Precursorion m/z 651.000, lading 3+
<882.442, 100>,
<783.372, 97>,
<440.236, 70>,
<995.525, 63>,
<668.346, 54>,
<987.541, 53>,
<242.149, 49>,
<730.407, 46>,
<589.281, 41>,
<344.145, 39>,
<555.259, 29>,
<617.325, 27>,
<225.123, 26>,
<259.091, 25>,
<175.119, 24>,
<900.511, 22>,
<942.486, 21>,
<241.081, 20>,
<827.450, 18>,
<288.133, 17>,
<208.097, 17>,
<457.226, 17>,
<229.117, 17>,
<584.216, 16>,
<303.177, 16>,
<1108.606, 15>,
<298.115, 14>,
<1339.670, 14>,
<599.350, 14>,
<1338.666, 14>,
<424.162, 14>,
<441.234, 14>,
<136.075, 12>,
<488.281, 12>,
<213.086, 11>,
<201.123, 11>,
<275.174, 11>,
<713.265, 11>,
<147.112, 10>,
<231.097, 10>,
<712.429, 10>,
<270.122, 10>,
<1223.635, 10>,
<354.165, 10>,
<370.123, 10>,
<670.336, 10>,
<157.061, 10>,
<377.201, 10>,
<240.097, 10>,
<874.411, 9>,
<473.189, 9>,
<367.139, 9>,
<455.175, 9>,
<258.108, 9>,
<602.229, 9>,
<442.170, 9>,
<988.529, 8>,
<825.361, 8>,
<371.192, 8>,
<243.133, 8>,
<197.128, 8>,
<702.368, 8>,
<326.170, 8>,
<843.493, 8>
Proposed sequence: LQQ[+0.9840]ELDDLLVDLDHQR
Chance of being right: 0.85
Other possibilities: LQQELDDLLVDLDHQR isolated at M+1, 0.10
Modified residues: deamidation on Q3 | Formula: C83H135N23O31 | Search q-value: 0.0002 | Protein: Myosin-9 (Myh9, Q8VDD5) | Protein positions: 1418-1433 | Taxon: Mus musculus | Observed mass: 1949.978 Da
Peak labels (top candidate):
y1 175.12
int. LD-CO 201.12
b2-NH3 225.12
int. LD 229.12
int. Q[+0.9840]E-CO 231.10
int. Q[+0.9840]E-H2O 241.08
b2 242.15
int. EL 243.13
int. QQ[+0.9840] 258.11
int. Q[+0.9840]E 259.09
y2 303.18
int. LDD 344.15
b3-NH3 354.17
b3 371.19
y3 440.24
int. LDDL 457.23
int. ELDD 473.19
y4 555.26
y5 668.35
y6 783.37
b7-H2O 825.36
y7 882.44
y8 995.53
y9 1108.61
y10 1223.64
y11 1338.67
y11 iso1 1339.67

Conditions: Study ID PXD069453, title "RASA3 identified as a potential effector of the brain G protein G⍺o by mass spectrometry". Organism(s): Mus musculus. Sample details: material: whole brain lysate immunoprecipitate; treatment: control IgG IP; extract: gel plug in-gel tryptic digest. Digestion: trypsin. These spectra were measured on Q Exactive Plus.